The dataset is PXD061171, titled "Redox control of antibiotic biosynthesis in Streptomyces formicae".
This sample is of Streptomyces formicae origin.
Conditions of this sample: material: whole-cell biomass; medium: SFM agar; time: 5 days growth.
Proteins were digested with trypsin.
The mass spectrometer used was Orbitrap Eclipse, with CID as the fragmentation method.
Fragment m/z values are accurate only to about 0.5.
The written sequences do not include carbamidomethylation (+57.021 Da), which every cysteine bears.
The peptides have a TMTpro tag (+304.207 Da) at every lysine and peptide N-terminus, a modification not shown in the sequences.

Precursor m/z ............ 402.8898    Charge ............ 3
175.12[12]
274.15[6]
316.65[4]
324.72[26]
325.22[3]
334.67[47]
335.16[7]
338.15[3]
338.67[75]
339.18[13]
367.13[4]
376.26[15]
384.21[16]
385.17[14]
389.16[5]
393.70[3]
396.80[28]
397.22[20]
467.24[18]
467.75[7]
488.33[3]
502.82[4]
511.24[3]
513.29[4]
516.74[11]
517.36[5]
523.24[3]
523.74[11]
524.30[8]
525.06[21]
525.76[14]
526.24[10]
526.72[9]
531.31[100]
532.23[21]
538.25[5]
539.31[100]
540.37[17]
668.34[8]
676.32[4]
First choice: AYHEQVR
Chance of being right: 99%
Modified residues: only the fixed ones; Molecular formula: C47[13C]7H84N14[15N]2O15; Calculated mass: 1205.6478 Da; Precursor neutral mass: 1205.648 Da; Order not shown by the fragments: E4-Q5
Assignments: 175.12 y(1), 274.15 y(2), 334.67 y(5)^2+, 338.67 b(3)^2+, 376.26 b(1), 384.21 y(3)-18, 397.22 precursor-18^3+, 467.24 b(5)^2+, 511.24 a(2), 513.29 y(4)-18, 516.74 b(6)^2+, 531.31 y(4), 532.23 y(4) iso1, 539.31 b(2), 540.37 b(2) iso1, 668.34 y(5), 676.32 b(3)